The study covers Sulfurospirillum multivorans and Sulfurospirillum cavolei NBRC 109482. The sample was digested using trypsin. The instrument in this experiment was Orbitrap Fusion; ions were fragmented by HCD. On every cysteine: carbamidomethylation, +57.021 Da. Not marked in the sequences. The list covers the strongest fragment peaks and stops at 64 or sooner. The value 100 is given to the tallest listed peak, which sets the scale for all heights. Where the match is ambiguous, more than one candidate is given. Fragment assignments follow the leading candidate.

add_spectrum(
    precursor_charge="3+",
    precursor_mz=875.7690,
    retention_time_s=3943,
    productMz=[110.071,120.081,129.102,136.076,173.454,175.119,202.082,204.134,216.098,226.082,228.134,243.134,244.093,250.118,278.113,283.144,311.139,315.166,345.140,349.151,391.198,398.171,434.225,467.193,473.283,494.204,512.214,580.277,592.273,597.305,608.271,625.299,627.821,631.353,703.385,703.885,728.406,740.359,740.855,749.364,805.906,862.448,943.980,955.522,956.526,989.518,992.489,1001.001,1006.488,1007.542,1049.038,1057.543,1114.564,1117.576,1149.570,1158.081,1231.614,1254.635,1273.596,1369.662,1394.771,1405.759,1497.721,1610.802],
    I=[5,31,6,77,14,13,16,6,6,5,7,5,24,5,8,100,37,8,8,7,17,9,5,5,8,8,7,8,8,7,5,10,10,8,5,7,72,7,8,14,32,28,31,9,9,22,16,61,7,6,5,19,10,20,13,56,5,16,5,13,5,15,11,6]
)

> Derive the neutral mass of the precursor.
Neutral mass = 3 × (m/z − 1.00728) = 2624.285 Da.

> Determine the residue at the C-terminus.
Arginine (R).

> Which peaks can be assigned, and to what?
y1+ at 175.12; y5+ at 473.28; y7+ at 631.35; y8+ at 728.41; y10+ at 989.52; y11+ at 1117.58; y12+ at 1254.64; y12++ at 627.82; y13+ at 1369.66; y14+ at 1497.72; y14++ at 749.36; y15+ at 1610.80; y15++ at 805.91; y16++ at 862.45; y17++ at 943.98; y18++ at 1001.00; y19++ at 1057.54; y20++ at 1114.56; y21++ at 1158.08; y22++ at 1231.61; b2+ at 311.14; b3+ at 398.17; b4+ at 512.21; b5+ at 625.30; y14-H2O++ at 740.36; y14-NH3++ at 740.86; y18-NH3++ at 992.49; y19-NH3++ at 1049.04; y21-NH3++ at 1149.57; b4-H2O+ at 494.20; b5-NH3+ at 608.27; a2+ at 283.14; a5+ at 597.31; int SN at 202.08; int GTG at 216.10; int NI at 228.13; int QD at 244.09; int NY-CO at 250.12; int NY at 278.11; int SNI at 315.17; int FSN at 349.15; int INY at 391.20; immonium H at 110.07; immonium F at 120.08; immonium Y at 136.08

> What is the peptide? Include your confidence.
YFSNINYIIQDHQNFPGTGGAIR
Reliability: confident, 99%

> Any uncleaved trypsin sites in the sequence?
Zero.

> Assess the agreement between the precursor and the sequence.
theoretical_mz=875.7663; error=+3.0 ppm.

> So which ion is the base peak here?
m/z 283.144 is labelled a2+, which refers to the first 2 residues (YF), charge 1+, minus CO.

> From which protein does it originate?
Bifunctional protein GlmU (glmU, A0AA86DXZ7, Sulfurospirillum multivorans), residues 65 to 87.